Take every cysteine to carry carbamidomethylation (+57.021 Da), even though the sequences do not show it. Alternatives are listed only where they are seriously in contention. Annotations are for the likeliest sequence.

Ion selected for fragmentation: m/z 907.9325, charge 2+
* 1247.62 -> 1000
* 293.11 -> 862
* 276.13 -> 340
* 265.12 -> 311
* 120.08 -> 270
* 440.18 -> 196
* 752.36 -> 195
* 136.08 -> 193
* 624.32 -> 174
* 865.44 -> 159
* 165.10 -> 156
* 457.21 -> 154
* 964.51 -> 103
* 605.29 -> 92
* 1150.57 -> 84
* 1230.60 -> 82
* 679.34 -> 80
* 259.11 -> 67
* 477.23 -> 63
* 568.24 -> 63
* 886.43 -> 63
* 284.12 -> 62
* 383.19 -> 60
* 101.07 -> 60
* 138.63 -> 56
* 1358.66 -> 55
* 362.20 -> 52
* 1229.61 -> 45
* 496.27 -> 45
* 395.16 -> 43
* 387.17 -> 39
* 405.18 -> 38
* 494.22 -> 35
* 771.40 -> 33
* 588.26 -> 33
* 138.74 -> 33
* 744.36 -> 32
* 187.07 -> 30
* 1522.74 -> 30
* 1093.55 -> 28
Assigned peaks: 101.07 imm Q, 120.08 imm F, 136.08 imm Y, 187.07 internal-GE, 265.12 a2, 276.13 internal-FQ, 284.12 internal-PGE, 293.11 b2, 362.20 y3, 383.19 internal-PGEV, 387.17 internal-EFQ-H2O, 405.18 internal-EFQ, 440.18 b3, 477.23 y4, 496.27 internal-PGEVL, 568.24 b4, 588.26 y5-NH3, 605.29 y5, 624.32 y11++, 679.34 y12-H2O++, 752.36 y6, 865.44 y7, 964.51 y8, 1093.55 y9, 1150.57 y10, 1229.61 y11-H2O, 1230.60 y11-NH3, 1247.62 y11, 1358.66 y12-NH3, 1522.74 y13
Best hit: YEFQPGEVLFQDNTK [secure, 99%]
Calculated mass: 1813.8523 Da
Cleavages seen: 11 of 14
Residues whose order the peaks leave open: Y1-E2, N13-K15

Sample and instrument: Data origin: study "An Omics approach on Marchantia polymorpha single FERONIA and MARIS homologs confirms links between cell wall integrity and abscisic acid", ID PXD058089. Sample from Marchantia polymorpha. Experimental condition: run type: fraction series; material: thallus with rhizoids; pooled conditions: Tak-1, Tak-2, Mpfer-1, Mpmri-1; extract: strong cation exchange fractionation; fraction: SCX fraction 5. The proteins were cleaved with trypsin. Measured on Q Exactive Plus (HCD).